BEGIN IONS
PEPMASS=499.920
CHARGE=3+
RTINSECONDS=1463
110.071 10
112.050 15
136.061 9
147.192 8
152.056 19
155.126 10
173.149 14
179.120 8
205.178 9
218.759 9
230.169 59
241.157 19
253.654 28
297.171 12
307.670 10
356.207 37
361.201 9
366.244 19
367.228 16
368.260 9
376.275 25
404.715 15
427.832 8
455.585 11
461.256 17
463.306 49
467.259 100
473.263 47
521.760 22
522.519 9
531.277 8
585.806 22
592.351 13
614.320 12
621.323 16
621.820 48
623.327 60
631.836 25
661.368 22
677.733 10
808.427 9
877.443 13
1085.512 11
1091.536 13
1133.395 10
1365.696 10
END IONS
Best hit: (+229.16)-HRSES(+79.97)ESK(+229.16)
P(correct): 95%
Mods: a TMT 6/10/11-plex tag on the N-terminus, phosphorylation on S5 and a TMT 6/10/11-plex tag on K8
Molecular formula: C53[13C]8H103N16[15N]2O23P
Monoisotopic mass: 1496.7390 Da
Share of listed intensity explained: 41%
Bonds covered: 4 of 7
From protein: Serine/arginine repetitive matrix protein 2 (SRRM2, Q9UQ35)
Measured neutral mass: 1496.738 Da
Annotated peaks: {"p-H3PO4(3+)": 467.259, "whole tag": 230.169, "y_2": 463.306, "b_2-NH3(2+)": 253.654, "y_1": 376.275, "y_4-H3PO4": 661.368, "b_1": 367.228, "b_5-H3PO4(2+)": 404.715, "y_6-H3PO4": 877.443, "y_3": 592.351, "b_3-NH3(2+)": 297.171, "Imm-H": 110.071, "b_5-H3PO4": 808.427, "b_4-H2O(2+)": 361.201}

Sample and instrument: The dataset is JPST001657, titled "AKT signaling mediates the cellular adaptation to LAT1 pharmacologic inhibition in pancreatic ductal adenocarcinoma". Organism of origin: Homo sapiens. Proteins were cut into peptides with trypsin. Instrument: Q Exactive.